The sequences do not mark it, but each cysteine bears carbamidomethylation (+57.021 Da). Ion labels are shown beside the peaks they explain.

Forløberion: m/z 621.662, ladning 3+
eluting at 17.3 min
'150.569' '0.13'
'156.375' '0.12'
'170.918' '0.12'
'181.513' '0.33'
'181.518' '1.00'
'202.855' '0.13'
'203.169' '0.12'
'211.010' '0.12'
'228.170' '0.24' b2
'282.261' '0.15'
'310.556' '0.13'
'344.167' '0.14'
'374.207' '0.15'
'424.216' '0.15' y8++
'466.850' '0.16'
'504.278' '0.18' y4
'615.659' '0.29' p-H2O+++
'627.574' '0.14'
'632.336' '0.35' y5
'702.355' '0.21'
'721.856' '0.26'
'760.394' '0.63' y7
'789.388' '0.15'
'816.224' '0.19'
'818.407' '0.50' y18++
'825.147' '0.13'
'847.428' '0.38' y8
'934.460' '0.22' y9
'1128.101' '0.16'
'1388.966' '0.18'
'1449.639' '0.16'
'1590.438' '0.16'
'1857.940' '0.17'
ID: VKPPPPAGGGASSGAQESLR [0.90]
Mods: none
Molecular formula: C79H131N25O27
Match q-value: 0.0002
From protein: RING-type domain-containing protein (CHLRE_05g240200v5, A0A2K3DT45)
Position in protein: 123-142
Protein's organism: Chlamydomonas reinhardtii
Precursor neutral mass: 1861.964 Da

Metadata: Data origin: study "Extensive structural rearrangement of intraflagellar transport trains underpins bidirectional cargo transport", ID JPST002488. The biological source of the sample is Chlamydomonas reinhardtii. Sample conditions: strain: CC-4422 (dhc1b-3, mt+); genotype: dhc1b-3 temperature-sensitive dynein-2 heavy chain mutant; material: cilia; treatment: 34 °C for 10 hours, in situ DSSO cross-linking; medium: Tris-acetate-phosphate (TAP); extract: DSSO cross-linked peptides, size exclusion chromatography fraction; fraction: SEC C4. Cleaved with trypsin. The mass spectrometer used for acquisition was Orbitrap Eclipse.